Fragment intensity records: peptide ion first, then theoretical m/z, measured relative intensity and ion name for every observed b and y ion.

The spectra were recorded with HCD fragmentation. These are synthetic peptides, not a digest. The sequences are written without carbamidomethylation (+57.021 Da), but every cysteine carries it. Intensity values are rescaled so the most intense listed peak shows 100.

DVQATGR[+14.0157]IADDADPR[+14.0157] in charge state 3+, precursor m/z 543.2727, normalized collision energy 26
- 189.13,1 <y1>
- 215.10,15 <b2>
- 286.19,100 <y2>
- 343.16,11 <b3>
- 371.70,2 <b7(2+)>
- 401.21,1 <y3>
- 414.20,4 <b4>
- 472.25,4 <y4>
- 515.25,1 <b5>
- 557.29,6 <y10(2+)>
- 587.28,3 <y5>
- 607.81,12 <y11(2+)>
- 643.33,25 <y12(2+)>
- 702.31,5 <y6>
- 707.36,29 <y13(2+)>
- 773.34,2 <y7>

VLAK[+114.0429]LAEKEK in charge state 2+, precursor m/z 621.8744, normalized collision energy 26
- 147.11,17 <y1>
- 213.16,31 <b2>
- 276.16,12 <y2>
- 284.20,8 <b3>
- 404.25,21 <y3>
- 480.28,12 <y7(2+)>
- 515.80,100 <y8(2+)>
- 526.33,17 <b4>
- 533.29,15 <y4>
- 548.82,11 <b9(2+)>
- 572.34,59 <y9(2+)>
- 604.33,40 <y5>
- 639.42,16 <b5>
- 710.46,13 <b6>
- 717.41,41 <y6>
- 839.50,17 <b7>
- 959.55,25 <y7>
- 967.59,7 <b8>
- 1030.59,72 <y8>
- 1096.64,27 <b9>
- 1143.67,2 <y9>

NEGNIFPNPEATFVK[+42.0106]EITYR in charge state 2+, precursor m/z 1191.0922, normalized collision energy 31
- 175.12,7 <y1>
- 244.09,31 <b2>
- 301.11,20 <b3>
- 338.18,6 <y2>
- 415.16,55 <b4>
- 439.23,16 <y3>
- 528.24,47 <b5>
- 552.31,13 <y4>
- 675.31,15 <b6>
- 681.36,14 <y5>
- 748.39,14 <y12(2+)>
- 851.46,20 <y6>
- 853.94,6 <y14(2+)>
- 886.41,1 <b8>
- 927.48,9 <y15(2+)>
- 950.53,15 <y7>
- 1097.60,16 <y8>
- 1198.65,19 <y9>
- 1269.68,22 <y10>
- 1398.73,4 <y11>
- 1495.78,61 <y12>
- 1609.82,9 <y13>
- 1706.87,100 <y14>
- 1853.94,15 <y15>

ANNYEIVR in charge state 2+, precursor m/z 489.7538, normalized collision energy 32
- 175.12,48 <y1>
- 186.09,56 <b2>
- 274.19,35 <y2>
- 300.13,15 <b3>
- 340.19,2 <y5(2+)>
- 387.27,84 <y3>
- 463.19,2 <b4>
- 516.31,100 <y4>
- 679.38,78 <y5>
- 793.42,100 <y6>
- 804.39,2 <b7>
- 907.46,7 <y7>

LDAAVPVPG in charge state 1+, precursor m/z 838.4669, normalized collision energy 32
- 173.09,100 <y2>
- 229.12,4 <b2>
- 272.16,2 <y3>
- 300.16,19 <b3>
- 369.21,19 <y4>
- 371.19,28 <b4>
- 470.26,10 <b5>
- 539.32,4 <y6>
- 567.31,12 <b6>
- 666.38,2 <b7>

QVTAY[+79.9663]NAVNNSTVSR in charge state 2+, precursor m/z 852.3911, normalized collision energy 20
- 175.12,12 <y1>
- 228.13,36 <b2>
- 262.15,46 <y2>
- 329.18,13 <b3>
- 361.22,13 <y3>
- 462.27,10 <y4>
- 549.30,15 <y5>
- 663.34,23 <y6>
- 738.83,80 <y13(2+)>
- 777.38,100 <y7>
- 876.45,31 <y8>
- 927.40,13 <b8>
- 947.49,15 <y9>
- 1061.53,53 <y10>
- 1304.56,29 <y11>
- 1375.60,16 <y12>
- 1442.63,10 <b13>
- 1476.65,39 <y13>

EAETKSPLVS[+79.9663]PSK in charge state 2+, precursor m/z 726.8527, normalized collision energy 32
- 147.11,47 <y1>
- 201.09,52 <b2>
- 234.14,19 <y2>
- 330.13,57 <b3>
- 331.20,100 <y3>
- 431.18,40 <b4>
- 498.20,41 <y4>
- 511.77,10 <y9(2+)>
- 559.27,21 <b5>
- 562.29,26 <y10(2+)>
- 610.28,33 <b11(2+)>
- 646.30,74 <b6>
- 807.40,69 <y7>
- 894.43,78 <y8>
- 955.51,16 <b9>
- 1022.53,22 <y9>
- 1123.58,31 <y10>

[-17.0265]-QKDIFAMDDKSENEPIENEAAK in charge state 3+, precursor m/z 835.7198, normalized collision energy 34
- 147.11,19 <y1>
- 218.15,19 <y2>
- 240.13,43 <b2>
- 289.19,18 <y3>
- 331.16,2 <y6(2+)>
- 355.16,100 <b3>
- 409.20,1 <b7(2+)>
- 418.23,10 <y4>
- 436.23,9 <y8(2+)>
- 468.25,31 <b4>
- 532.27,21 <y5>
- 615.31,9 <b5>
- 661.32,22 <y6>
- 729.86,3 <y13(2+)>
- 753.33,1 <b13(2+)>
- 774.40,8 <y7>
- 787.37,4 <y14(2+)>
- 817.39,3 <b7>
- 844.88,2 <y15(2+)>
- 866.38,1 <b15(2+)>
- 871.45,51 <y8>
- 910.40,3 <y16(2+)>
- 945.92,4 <y17(2+)>
- 1000.49,6 <y9>
- 1019.46,7 <y18(2+)>
- 1047.45,3 <b9>
- 1114.54,7 <y10>
- 1133.51,1 <y20(2+)>
- 1175.54,1 <b10>
- 1243.58,5 <y11>
- 1262.57,1 <b11>
- 1330.61,12 <y12>
- 1458.71,1 <y13>
- 1634.70,1 <b14>

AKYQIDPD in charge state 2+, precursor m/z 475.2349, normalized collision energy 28
- 200.14,8 <b2>
- 231.10,100 <y2>
- 346.12,18 <y3>
- 360.19,3 <b6(2+)>
- 363.20,4 <b3>
- 491.26,5 <b4>
- 604.35,7 <b5>
- 719.37,30 <b6>